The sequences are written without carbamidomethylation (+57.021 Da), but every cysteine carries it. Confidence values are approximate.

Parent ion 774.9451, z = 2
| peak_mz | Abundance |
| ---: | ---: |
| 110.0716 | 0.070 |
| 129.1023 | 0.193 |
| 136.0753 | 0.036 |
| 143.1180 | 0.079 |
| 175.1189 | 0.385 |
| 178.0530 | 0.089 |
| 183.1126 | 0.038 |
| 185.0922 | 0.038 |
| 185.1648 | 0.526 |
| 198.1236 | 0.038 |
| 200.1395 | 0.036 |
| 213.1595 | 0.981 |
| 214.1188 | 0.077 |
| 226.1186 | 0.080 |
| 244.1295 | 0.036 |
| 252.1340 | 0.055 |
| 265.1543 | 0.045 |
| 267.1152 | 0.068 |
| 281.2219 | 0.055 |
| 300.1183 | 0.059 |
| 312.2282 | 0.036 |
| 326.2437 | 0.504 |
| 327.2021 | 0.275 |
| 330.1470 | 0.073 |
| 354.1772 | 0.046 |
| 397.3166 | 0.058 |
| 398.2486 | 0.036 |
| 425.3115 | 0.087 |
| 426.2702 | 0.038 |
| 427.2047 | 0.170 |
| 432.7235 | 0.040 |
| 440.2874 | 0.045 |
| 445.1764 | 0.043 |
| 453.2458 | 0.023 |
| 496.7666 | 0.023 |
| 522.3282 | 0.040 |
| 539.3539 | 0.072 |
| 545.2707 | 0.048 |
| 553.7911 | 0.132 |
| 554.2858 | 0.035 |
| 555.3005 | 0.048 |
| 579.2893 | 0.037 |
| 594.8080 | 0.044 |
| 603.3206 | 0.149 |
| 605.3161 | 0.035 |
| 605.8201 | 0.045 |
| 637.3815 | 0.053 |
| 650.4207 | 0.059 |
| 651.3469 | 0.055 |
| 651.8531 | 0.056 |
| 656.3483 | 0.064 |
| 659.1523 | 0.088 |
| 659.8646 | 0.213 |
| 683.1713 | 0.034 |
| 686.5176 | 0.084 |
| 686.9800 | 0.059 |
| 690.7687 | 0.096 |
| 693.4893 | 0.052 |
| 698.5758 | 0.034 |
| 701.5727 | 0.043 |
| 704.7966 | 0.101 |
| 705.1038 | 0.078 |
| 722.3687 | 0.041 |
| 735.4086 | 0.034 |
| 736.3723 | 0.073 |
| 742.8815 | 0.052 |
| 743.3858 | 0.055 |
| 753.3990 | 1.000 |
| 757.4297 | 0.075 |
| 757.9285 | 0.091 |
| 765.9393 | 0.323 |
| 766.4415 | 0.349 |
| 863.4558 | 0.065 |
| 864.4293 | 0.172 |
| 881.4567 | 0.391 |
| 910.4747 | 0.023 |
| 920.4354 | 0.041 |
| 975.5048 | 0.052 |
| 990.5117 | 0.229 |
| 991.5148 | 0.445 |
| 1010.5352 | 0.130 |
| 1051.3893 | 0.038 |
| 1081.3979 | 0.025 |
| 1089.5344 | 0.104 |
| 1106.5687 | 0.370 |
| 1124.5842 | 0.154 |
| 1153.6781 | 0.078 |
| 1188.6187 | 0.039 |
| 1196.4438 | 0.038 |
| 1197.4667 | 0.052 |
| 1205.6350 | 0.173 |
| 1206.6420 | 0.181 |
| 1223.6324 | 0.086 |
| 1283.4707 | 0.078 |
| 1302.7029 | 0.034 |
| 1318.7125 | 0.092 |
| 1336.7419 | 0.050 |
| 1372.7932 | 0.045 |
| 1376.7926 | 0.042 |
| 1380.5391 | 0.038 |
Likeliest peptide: unknown
Neutral mass: 1547.876 Da

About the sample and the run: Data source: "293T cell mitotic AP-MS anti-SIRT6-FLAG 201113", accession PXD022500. The sample comes from Homo sapiens. Sample details: strain: HEK293T; material: cells; treatment: paclitaxel (mitotic arrest); time: mitosis; medium: DMEM with 10% fetal bovine serum; extract: anti-FLAG immunoprecipitation, in-gel digest. The protease used was trypsin. These are HCD spectra acquired on Q Exactive HF.